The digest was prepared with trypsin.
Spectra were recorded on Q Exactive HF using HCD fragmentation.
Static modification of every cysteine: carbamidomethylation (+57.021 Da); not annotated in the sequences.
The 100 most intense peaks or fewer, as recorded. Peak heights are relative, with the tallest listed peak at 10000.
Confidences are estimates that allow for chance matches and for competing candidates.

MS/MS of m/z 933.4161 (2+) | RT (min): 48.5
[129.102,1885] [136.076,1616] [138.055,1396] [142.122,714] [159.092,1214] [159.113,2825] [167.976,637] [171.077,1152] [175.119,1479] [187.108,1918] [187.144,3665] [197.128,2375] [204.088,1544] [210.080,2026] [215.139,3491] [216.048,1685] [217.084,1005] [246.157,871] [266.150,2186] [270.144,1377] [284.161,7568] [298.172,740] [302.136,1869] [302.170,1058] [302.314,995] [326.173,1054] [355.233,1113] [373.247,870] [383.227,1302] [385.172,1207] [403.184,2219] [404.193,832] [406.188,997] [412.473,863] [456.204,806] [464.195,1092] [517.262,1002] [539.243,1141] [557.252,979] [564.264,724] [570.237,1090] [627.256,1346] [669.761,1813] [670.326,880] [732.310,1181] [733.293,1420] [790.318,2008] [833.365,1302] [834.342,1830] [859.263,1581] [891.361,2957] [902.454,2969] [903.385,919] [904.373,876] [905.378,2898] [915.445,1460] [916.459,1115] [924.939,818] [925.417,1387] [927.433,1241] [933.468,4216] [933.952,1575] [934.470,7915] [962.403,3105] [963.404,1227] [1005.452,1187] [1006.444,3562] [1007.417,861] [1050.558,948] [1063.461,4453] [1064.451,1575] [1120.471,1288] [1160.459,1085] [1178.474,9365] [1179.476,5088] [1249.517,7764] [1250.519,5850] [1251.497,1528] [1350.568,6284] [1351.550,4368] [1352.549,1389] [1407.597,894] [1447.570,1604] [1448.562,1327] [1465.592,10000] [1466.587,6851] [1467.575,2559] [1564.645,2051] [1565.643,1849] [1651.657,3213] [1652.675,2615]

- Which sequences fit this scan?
  LDSVTTEDTATYYCAR
Probability: 99%

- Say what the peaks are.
  imm. Y (136.076); y1 (175.119); y2 (246.157); y3 (406.188); y5 (732.310); y6 (833.365); y8 (1005.452); y9 (1120.471); y10 (1249.517); y10 13C (1250.519); y11 (1350.568)

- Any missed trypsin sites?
  None.